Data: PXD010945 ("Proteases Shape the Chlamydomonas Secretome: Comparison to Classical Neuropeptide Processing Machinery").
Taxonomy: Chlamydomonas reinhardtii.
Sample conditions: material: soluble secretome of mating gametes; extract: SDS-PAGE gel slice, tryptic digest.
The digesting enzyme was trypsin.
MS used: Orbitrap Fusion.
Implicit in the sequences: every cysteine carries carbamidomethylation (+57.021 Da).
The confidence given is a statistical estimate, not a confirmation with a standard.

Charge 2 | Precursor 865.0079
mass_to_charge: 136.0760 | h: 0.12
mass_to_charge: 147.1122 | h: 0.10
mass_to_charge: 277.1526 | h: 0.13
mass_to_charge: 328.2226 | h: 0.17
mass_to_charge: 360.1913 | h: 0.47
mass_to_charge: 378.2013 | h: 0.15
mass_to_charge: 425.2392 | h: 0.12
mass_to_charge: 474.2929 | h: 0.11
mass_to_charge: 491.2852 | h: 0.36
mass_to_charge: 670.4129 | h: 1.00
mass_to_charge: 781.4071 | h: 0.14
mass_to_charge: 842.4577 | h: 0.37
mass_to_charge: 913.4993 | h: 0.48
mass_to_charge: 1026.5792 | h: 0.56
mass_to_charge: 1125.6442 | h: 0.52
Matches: {"IYTLLVLAGDPVVEVK": 0.99}
Modifications: none
Theoretical neutral mass: 1728.0073 Da
Error: -3.5 ppm
Explained intensity: 97%
Backbone bonds with an ion: 10 of 15
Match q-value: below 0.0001
Protein's organism: Chlamydomonas reinhardtii
Peaks accounted for: 136.0760: imm. Y; 147.1122: y1; 277.1526: b2; 328.2226: internal TLL; 360.1913: b3-H2O; 378.2013: b3; 425.2392: internal PVVE; 474.2929: y4; 491.2852: b4; 670.4129: y6; 842.4577: y8; 913.4993: y9; 1026.5792: y10; 1125.6442: y11